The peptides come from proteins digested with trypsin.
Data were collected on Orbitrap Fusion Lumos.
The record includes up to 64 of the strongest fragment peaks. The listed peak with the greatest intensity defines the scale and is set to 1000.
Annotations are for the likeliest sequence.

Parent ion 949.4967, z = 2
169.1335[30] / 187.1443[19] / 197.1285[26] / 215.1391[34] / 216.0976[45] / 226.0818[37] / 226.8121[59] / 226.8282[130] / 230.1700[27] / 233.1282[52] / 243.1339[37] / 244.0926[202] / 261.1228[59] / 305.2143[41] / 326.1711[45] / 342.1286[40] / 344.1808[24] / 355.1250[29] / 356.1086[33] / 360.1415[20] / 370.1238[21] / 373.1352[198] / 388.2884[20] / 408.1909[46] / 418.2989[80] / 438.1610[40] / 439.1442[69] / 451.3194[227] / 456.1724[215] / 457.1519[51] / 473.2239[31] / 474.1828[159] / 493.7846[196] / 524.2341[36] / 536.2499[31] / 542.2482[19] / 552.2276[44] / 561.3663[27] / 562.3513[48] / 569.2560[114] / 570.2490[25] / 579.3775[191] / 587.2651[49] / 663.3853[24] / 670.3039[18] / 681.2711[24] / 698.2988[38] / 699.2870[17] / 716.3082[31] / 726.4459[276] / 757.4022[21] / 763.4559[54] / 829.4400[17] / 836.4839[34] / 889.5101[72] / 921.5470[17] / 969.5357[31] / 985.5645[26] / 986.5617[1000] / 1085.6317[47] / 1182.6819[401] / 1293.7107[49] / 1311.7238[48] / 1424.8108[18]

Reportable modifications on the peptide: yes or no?
Yes, specifically a TMTpro tag on K13.

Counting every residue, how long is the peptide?
Length: 13 residues.

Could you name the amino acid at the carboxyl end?
Lysine (K).

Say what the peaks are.
int(PV-CO) (169.1335), int(TL-CO) (187.1443), int(PV) (197.1285), int(TL) (215.1391), a2 (216.0976), b2-H2O (226.0818), int(PY-CO) (233.1282), int(LE) (243.1339), b2 (244.0926), int(PY) (261.1228), cleaved tag (305.2143), int(EPV) (326.1711), int(EET-H2O) (342.1286), int(ETL) (344.1808), b3-H2O (355.1250), b3-NH3 (356.1086), int(EET) (360.1415), b3 (373.1352), int(PYF) (408.1909), y1 (451.3194), b4-H2O (456.1724), b4-NH3 (457.1519), int(EETL) (473.2239), b4 (474.1828), int(PYFQ) (536.2499), y2-H2O (561.3663), y2-NH3 (562.3513), b5-H2O (569.2560), y2 (579.3775), b5 (587.2651), b6-H2O (698.2988), b6-NH3 (699.2870), b6 (716.3082), y3 (726.4459), y4 (889.5101), y5-NH3 (969.5357), y5 (986.5617), y6 (1085.6317), y7 (1182.6819), y8-H2O (1293.7107), y8 (1311.7238), y9 (1424.8108)

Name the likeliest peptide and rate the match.
NEETLEPVPYFQK(tmtpro)
Certainty: secure, 99%

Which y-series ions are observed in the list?
y1, y2, y3, y4, y5, y6, y7, y8 and y9.

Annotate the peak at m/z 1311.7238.
The peak at m/z 1311.7238 comes from y8, that is, the last 8 residues (EPVPYFQK), charge 1+.